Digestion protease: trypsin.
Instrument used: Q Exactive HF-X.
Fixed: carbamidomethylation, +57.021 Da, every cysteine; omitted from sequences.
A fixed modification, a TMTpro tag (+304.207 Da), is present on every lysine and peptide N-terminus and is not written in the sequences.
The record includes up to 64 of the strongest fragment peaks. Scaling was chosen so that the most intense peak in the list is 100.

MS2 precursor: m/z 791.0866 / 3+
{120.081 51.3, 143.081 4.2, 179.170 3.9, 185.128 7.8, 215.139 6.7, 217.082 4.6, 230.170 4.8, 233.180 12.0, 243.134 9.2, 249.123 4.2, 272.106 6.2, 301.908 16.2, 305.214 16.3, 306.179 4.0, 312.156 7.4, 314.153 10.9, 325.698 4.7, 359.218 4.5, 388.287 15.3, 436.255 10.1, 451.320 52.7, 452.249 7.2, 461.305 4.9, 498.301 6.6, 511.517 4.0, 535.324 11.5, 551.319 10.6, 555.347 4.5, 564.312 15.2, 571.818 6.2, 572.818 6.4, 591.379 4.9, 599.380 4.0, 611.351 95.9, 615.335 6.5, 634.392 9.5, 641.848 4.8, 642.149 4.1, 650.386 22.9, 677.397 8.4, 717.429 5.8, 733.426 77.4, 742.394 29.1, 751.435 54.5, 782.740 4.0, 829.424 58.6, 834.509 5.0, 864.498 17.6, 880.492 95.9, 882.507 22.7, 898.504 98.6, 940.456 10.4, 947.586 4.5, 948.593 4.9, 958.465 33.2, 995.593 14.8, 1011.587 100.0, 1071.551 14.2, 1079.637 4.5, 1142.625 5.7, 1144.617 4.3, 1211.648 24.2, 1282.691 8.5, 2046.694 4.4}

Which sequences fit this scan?
M[Oxidation]VVTFLMSALESMCK 98%

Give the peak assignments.
120.081 is F immonium | 185.128 is internal-AL | 215.139 is internal-LE-CO | 217.082 is internal-ES | 243.134 is internal-LE | 249.123 is internal-TF | 305.214 is whole tag | 306.179 is y(2)++ | 451.320 is y(1) | 452.249 is b(1) | 551.319 is b(2) | 611.351 is y(2) | 650.386 is b(3) | 733.426 is b(4)-H2O | 742.394 is y(3) | 751.435 is b(4) | 829.424 is y(4) | 834.509 is b(5)-CH4SO | 880.492 is b(5)-H2O | 898.504 is b(5) | 940.456 is y(5)-H2O | 947.586 is b(6)-CH4SO | 948.593 is b(6)-CH4SO iso1 | 958.465 is y(5) | 1011.587 is b(6) | 1071.551 is y(6) | 1142.625 is b(7) | 1211.648 is b(8)-H2O | 1282.691 is b(9)-H2O

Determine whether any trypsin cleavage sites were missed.
None were missed.

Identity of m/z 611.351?
The ion observed at m/z 611.351 is y(2). It represents the last 2 residues (CK), charge 1+.